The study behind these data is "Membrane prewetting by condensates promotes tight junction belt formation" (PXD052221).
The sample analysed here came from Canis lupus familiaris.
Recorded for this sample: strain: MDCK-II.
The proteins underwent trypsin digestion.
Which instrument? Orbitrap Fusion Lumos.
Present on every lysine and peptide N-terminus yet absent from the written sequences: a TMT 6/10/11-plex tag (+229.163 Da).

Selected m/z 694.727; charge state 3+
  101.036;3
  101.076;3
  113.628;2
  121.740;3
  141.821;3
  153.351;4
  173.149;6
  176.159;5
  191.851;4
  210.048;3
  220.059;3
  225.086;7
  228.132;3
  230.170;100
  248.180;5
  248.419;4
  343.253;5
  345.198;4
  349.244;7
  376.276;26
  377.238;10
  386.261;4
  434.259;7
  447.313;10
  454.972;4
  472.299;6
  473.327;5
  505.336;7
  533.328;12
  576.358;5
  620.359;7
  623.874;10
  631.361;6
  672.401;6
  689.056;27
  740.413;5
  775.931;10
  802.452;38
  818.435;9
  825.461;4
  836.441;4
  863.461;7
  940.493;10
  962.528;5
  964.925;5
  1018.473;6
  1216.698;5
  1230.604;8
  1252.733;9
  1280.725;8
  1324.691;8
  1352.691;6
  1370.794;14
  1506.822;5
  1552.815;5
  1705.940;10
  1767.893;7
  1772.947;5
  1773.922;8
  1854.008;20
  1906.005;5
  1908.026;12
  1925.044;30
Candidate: FGVSSESKPEEAK
Confidence: high, 99%
Theoretical neutral mass: 2081.1613 Da | Matched intensity: 53% | Bonds covered: 9 of 12 | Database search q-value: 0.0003 | Observed mass: 2081.159 Da | Stretches of unproven order: S5-E6, S7-K8, P9-E10
Interpreted peaks: 230.17 tag ion; 349.24 a1; 376.28 y1; 377.24 b1; 434.26 b2; 447.31 y2; 505.34 a3; 533.33 b3; 576.36 y3; 620.36 b4; 623.87 y7^2; 689.06 precursor-NH3^3; 802.45 y5; 818.44 b11^2; 836.44 b6; 1252.73 a8; 1280.73 b8; 1506.82 b10; 1705.94 y12